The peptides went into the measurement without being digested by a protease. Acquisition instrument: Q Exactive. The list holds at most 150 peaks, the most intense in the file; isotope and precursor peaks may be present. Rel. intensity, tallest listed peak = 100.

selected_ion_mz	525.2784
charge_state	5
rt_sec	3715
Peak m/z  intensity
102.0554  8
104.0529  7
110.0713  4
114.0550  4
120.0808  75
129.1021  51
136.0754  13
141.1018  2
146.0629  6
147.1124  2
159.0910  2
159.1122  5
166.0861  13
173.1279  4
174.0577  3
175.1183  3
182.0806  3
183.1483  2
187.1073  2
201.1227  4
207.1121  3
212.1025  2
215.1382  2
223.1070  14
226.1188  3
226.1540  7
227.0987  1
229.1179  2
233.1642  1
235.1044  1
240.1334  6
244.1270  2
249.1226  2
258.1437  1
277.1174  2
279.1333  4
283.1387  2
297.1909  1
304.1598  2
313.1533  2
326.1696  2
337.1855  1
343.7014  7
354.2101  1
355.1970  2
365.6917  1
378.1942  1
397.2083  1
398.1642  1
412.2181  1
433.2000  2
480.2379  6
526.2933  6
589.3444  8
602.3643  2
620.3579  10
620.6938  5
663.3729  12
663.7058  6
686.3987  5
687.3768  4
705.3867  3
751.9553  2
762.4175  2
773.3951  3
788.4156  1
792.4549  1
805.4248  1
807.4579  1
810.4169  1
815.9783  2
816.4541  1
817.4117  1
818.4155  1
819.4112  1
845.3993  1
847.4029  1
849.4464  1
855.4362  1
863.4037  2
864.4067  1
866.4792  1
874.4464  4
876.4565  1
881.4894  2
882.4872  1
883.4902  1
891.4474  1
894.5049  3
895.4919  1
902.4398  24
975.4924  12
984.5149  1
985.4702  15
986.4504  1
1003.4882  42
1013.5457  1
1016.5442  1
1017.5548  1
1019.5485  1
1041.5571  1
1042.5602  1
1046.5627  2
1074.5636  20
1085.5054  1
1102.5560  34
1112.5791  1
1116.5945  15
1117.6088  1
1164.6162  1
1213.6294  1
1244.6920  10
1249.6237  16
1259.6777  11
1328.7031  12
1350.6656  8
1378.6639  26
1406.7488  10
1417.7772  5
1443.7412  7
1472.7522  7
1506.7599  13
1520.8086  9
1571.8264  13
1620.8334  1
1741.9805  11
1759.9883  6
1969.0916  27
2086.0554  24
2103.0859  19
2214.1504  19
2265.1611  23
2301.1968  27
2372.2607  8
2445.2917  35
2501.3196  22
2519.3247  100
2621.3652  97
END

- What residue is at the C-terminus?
  Glycine, symbol G.

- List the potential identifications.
  SRNRTGTETVFEKPKEGPAKSVFG [firm]

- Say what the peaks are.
  Imm-F = 120.08, b9+ = 1003.49, b10+ = 1102.56, b21+ = 2301.20, b12+ = 1378.66, b8+ = 902.44, b19+ = 2086.06, y21+ = 2265.16, a10+ = 1074.56, b20+ = 2214.15, b11+ = 1249.62, y11+ = 1116.59, b9-H2O+ = 985.47, y2+ = 223.11, b13+ = 1506.76, a9+ = 975.49, y12+ = 1244.69, y14+ = 1520.81, Imm-E = 102.06, a12+ = 1350.67, a8+ = 874.45, y13++ = 687.38, y7+ = 705.39, int(GPA) = 226.12, b7+ = 773.40, y8+ = 762.42, int(EKP) = 355.20, int(PAK) = 297.19, y9+ = 891.45, int(EKP-H2O) = 337.19, int(PKEG) = 412.22, int(GPAK) = 354.21, y10+ = 1019.55, b7-H2O++ = 378.19, b9-NH3+ = 986.45